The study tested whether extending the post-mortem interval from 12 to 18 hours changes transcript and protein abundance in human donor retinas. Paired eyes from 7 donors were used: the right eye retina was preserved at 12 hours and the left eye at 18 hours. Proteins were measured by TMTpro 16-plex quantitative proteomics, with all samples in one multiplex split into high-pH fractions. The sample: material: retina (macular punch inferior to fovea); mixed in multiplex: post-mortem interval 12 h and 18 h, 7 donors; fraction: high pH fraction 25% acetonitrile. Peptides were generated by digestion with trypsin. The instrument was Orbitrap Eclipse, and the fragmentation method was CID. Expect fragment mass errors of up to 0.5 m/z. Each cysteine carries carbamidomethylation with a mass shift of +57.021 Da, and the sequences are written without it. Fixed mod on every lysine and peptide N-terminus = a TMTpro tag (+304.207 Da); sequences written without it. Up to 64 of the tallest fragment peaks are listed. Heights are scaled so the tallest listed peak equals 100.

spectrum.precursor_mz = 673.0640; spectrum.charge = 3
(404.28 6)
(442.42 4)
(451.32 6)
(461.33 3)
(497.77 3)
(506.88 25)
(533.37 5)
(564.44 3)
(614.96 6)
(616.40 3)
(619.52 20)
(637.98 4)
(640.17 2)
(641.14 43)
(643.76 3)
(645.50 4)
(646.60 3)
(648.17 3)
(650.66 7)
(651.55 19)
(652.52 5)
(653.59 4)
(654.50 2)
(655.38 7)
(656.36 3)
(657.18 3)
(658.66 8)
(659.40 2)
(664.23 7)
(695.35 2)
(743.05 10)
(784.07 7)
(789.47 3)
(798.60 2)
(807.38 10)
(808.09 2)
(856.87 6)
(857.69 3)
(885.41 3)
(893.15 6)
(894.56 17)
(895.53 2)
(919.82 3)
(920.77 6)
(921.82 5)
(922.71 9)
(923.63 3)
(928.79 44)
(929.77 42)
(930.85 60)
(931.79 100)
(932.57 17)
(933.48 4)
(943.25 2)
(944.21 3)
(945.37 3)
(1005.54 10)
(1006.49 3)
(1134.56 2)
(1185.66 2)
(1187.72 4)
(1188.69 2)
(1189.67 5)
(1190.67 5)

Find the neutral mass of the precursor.
Multiplying (m/z − 1.00728) by 3 gives a neutral mass of 2016.170 Da.

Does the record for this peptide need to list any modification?
None to report.

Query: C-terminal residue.
That is lysine (K).

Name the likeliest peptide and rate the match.
VEGQATDEKK
Confidence: 99%

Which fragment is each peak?
ion	m/z
b1	404.28
y1	451.32
y3²⁺	506.88
b2	533.37
y5²⁺	614.96
y8²⁺	743.05
b9²⁺	784.07
b5	789.47
y9²⁺	807.38
b7	1005.54
b7 13C	1006.49
b8	1134.56